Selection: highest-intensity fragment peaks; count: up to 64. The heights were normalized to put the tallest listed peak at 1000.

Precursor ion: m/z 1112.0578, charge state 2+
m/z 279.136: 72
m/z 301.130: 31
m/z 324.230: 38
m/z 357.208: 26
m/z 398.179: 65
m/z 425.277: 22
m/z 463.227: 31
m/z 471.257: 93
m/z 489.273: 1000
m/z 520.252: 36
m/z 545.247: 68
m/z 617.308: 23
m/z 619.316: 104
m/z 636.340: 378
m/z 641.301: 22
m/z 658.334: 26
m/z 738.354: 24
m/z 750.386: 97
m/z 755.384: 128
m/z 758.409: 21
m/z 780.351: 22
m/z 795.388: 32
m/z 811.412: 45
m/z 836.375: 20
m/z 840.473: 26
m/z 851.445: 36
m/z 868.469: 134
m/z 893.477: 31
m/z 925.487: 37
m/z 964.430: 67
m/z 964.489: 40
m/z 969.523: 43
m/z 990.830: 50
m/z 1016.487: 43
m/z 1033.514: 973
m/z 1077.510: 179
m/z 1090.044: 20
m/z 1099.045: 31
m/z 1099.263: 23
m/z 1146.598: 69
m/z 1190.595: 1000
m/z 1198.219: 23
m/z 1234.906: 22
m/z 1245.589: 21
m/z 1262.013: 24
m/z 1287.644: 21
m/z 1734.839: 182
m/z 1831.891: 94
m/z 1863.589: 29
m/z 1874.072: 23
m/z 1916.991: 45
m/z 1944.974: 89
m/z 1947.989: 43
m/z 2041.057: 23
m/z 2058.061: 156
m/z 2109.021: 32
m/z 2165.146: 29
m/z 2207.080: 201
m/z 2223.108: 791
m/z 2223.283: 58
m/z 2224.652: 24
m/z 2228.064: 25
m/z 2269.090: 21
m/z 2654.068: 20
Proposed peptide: HEPVGVC(+57.02)GQIIPWNFPLLM(+15.99)
Confidence: 99%
Error: -0.3 ppm | Explained intensity: 80% | Backbone bonds with an ion: 14 of 18 | Protein: Aldehyde dehydrogenase, mitochondrial (Aldh2, P47738) | Protein's organism: Mus musculus | Measured neutral mass: 2222.101 Da
Fragment assignments: 489.273 = y4 | 1190.595 = b11 | 1033.514 = y8 | 2223.108 = precursor | 636.340 = y5 | 1734.839 = b15 | 1077.510 = b10 | 2058.061 = b18 | 755.384 = int(PWNFPL) | 619.316 = b6 | 750.386 = y6 | 1831.891 = b16 | 1944.974 = b17 | 279.136 = y2 | 1146.598 = y9 | 545.247 = int(PWNF) | 964.430 = b9 | 398.179 = int(PWN) | 1016.487 = y8-NH3 | 324.230 = int(IIP) | 520.252 = b5 | 301.130 = int(WN) | 463.227 = b4 | 425.277 = y4-CH4SO | 1287.644 = b12 | 836.375 = b8

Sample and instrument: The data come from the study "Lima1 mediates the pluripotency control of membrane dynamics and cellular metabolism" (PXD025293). In terms of species, the sample is from Mus musculus. Sample details: treatment: proximity-dependent biotinylation of Lima1 interactors; extract: anti-biotin antibody enrichment of biotinylated peptides. Protease used: trypsin. Data were collected on timsTOF Pro. Fragment peaks have been charge-reduced to 1+ wherever their charge could be determined.